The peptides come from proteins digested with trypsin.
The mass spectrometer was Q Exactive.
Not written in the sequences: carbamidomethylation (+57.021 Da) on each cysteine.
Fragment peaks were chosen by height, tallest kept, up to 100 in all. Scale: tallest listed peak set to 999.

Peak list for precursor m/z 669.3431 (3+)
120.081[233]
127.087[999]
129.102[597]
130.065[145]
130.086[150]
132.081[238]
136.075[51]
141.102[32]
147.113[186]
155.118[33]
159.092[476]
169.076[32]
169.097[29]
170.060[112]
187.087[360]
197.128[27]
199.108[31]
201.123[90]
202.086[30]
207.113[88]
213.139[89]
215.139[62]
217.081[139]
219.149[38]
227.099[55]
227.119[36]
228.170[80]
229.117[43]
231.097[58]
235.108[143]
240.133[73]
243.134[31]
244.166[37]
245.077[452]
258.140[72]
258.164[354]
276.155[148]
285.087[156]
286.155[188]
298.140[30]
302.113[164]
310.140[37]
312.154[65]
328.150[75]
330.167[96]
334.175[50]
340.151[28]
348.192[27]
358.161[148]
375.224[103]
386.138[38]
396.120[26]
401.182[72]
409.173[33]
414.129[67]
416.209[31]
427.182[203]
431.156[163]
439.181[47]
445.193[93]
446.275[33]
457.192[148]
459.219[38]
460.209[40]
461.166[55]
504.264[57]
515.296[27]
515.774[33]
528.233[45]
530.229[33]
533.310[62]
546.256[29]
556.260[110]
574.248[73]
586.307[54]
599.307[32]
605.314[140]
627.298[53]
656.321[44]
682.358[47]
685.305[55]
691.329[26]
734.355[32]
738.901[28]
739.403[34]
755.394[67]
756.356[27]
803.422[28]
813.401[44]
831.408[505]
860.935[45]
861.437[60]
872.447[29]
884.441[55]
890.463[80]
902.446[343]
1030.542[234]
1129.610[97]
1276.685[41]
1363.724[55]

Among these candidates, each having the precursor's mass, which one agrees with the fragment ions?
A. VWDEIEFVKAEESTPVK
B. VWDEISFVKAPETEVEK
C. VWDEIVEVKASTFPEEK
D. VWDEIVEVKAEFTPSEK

Option: B; peptide: VWDEISFVKAPETEVEK. Series b and y, matched ions: 9 for A, 20 for B, 10 for C and 10 for D.

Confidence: 99%
Ions assigned: 120.081 -> immonium F | 129.102 -> y1-H2O | 130.086 -> y1-NH3 | 147.113 -> y1 | 159.092 -> immonium W | 276.155 -> y2 | 286.155 -> b2 | 298.140 -> int(APE) | 310.140 -> int(PET-H2O) | 312.154 -> int(EIS-H2O) | 328.150 -> int(PET) | 330.167 -> int(EIS) | 334.175 -> int(SFV) | 340.151 -> int(DEI-H2O) | 348.192 -> int(ISF) | 358.161 -> int(DEI) | 375.224 -> y3 | 401.182 -> b3 | 416.209 -> y7 2+ | 431.156 -> int(WDE) | 445.193 -> int(DEIS) | 446.275 -> int(FVKA) | 457.192 -> int(PETE) | 504.264 -> y4 | 515.774 -> y9 2+ | 530.229 -> b4 | 556.260 -> int(PETEV) | 605.314 -> y5 | 682.358 -> y12 2+ | 685.305 -> int(PETEVE) | 734.355 -> y6 | 738.901 -> y13 2+ | 739.403 -> y13 2+ M+1 | 803.422 -> y14 2+ | 813.401 -> y7-H2O | 831.408 -> y7 | 860.935 -> y15 2+ | 861.437 -> y15 2+ M+1 | 884.441 -> y8-H2O | 902.446 -> y8 | 1030.542 -> y9 | 1129.610 -> y10 | 1276.685 -> y11